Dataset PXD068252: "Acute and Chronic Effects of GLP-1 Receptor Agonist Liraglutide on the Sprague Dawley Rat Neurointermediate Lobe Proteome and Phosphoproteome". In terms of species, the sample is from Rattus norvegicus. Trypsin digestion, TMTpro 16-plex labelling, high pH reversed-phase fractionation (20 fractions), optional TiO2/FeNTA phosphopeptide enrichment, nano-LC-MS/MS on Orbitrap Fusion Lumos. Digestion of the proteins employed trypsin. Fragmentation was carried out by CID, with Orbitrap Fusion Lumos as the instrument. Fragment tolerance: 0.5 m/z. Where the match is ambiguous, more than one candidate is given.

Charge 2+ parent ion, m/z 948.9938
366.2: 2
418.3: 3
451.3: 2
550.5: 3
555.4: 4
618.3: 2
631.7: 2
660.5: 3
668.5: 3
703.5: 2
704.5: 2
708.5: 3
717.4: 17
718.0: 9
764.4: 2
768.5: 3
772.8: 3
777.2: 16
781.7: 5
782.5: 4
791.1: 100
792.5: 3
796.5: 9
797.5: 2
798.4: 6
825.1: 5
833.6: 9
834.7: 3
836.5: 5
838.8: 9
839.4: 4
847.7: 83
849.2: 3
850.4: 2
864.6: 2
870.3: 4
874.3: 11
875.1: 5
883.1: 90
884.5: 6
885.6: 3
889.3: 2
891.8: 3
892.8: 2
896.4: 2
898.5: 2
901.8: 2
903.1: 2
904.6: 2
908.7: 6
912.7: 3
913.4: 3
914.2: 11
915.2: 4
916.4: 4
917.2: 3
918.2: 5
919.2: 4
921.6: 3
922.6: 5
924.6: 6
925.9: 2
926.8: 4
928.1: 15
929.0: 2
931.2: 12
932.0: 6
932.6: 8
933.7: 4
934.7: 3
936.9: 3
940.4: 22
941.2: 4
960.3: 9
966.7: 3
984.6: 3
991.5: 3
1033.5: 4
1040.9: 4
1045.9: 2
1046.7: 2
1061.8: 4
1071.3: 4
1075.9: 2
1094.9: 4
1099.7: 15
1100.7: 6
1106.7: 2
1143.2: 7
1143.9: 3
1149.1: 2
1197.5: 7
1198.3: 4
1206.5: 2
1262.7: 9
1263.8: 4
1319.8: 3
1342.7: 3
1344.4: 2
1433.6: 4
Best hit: [TMTpro]-LHLQSTDYGNFLAN (99%)
Elemental formula: C79[13C]7H130N20[15N]2O26
Share of listed intensity explained: 50%
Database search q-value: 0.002
Source protein: ATPase H+ transporting V0 subunit D1 (Atp6v0d1, F7FFW7)
Protein positions: 109-122
Species: Rattus norvegicus
Observed mass: 1895.973 Da
What each peak is: 798.4 [y7+]; 913.4 [y8+]; 1342.7 [y12+]; 418.3 [b1+]; 555.4 [b2+]; 668.5 [b3+]; 796.5 [b4+]; 984.6 [b6+]; 1099.7 [b7+]; 1262.7 [b8+]; 1319.8 [b9+]; 717.4 [b10++]; 791.1 [b11++]; 847.7 [b12++]; 883.1 [b13++]; 618.3 [y6-NH3+]; 896.4 [y8-NH3+]; 768.5 [a4+]; 797.5 [b4+ isotope]; 1100.7 [b7+ isotope]; 1263.8 [b8+ isotope]